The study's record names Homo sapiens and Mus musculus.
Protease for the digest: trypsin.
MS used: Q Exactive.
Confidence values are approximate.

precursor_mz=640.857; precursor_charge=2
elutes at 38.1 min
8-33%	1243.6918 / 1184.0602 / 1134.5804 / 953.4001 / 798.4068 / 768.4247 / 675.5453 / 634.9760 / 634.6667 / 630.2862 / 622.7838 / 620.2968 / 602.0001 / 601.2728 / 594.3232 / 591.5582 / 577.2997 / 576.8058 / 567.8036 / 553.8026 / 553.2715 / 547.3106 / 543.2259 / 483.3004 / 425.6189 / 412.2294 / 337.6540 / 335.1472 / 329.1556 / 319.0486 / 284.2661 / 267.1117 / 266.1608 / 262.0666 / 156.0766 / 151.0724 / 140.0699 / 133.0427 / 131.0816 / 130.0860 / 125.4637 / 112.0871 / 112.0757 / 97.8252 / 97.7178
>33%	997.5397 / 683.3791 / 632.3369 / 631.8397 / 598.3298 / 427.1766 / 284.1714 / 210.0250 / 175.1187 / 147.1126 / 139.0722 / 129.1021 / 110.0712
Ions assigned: y1 at 147.1126, y2 at 284.1714, y3 at 412.2294, y6 at 683.3791, y7 at 798.4068, b4 at 483.3004, b5 at 598.3298, b9 at 997.5397, b10^2 at 567.8036, y1-18 at 129.1021, y1-17 at 130.0860, y2-18 at 266.1608, precursor-17^2 at 632.3369, immonium H at 110.0712, immonium R-17 at 112.0871
Proposed sequence: VRNIN[Deamidated]GITQHK
Confidence in the match: high
PTMs: deamidation on N5
Elemental formula: C54H93N19O17
Bonds covered: 5 of 10
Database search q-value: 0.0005
Observed mass: 1279.699 Da
Residues whose order the peaks leave open: V1-I4, G6-T8